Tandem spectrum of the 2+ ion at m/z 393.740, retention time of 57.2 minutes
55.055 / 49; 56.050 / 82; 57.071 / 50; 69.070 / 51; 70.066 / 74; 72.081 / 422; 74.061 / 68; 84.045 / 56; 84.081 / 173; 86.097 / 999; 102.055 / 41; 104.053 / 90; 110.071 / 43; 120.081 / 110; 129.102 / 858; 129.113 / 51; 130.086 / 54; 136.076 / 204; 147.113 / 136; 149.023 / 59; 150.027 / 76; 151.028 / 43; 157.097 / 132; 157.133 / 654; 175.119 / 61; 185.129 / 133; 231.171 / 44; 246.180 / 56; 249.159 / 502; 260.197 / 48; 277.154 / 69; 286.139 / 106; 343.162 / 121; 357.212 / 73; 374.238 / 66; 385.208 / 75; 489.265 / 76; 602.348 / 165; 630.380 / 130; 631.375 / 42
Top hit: AIIDNLK (high)
Formula: C35H63N9O11
Monoisotopic mass: 785.4647 Da
Intensity explained: 56%
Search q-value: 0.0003
Protein match: Ribokinase (rbsK, A0ABN3ZIC8)
Residues: 69-75
Order not shown by the fragments: A1-I2
Ions assigned: 86.097 immonium L/I, 129.102 y1-H2O, 157.133 a2, 84.081 immonium K-NH3, 602.348 y5, 147.113 y1, 185.129 b2, 343.162 int IDN, 489.265 y4, 357.212 y3-NH3, 374.238 y3, 130.086 y1-NH3, 260.197 y2

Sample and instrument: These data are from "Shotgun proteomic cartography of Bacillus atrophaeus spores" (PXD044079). This sample is of Bacillus atrophaeus ATCC 9372 origin. Sample details: strain: ATCC 9372; material: spores; extract: SDS-PAGE single band, trypsin digest. The protein sample was treated with trypsin for digestion. MS instrument: Q Exactive HF.